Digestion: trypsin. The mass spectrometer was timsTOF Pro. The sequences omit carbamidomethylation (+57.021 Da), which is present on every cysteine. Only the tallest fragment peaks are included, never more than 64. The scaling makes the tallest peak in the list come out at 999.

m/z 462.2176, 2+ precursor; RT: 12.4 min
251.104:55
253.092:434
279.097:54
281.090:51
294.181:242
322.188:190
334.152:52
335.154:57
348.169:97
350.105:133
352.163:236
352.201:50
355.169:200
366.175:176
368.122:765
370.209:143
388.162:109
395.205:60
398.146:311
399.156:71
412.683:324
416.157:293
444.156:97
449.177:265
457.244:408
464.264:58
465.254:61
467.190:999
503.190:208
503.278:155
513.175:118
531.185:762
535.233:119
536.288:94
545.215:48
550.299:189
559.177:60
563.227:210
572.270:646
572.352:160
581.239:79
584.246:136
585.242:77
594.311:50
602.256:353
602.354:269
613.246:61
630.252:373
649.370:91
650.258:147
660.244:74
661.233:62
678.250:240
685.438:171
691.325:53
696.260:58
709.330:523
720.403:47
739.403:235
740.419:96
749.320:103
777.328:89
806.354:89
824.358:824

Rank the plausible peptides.
VDHDYFK
Assignment confidence: high

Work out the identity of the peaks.
y2 = 294.181, y3 = 457.244, y4 = 572.270, y5 = 709.330, y5++ = 355.169, y6 = 824.358, y6++ = 412.683, b3 = 352.163, b4 = 467.190, b5 = 630.252, b6 = 777.328, y5-H2O = 691.325, y6-H2O = 806.354, b3-H2O = 334.152, b4-H2O = 449.177, a5 = 602.256, a6 = 749.320, int(DY-CO) = 251.104, int(DH) = 253.092, int(DY) = 279.097, int(DHD) = 368.122, int(HDY) = 416.157, int(DHDY) = 531.185, int(HDYF) = 563.227

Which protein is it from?
Homogentisate 1,2-dioxygenase (XAT740_LOCUS19683, A0A814QZS1, Adineta ricciae), residues 455 to 461 (shared; other genes: 8).

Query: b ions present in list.
b3, b4, b5 and b6.

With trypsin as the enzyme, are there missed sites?
No missed sites.

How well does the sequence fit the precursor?
The calculated m/z comes out at 462.2165, for an error of +2.3 ppm.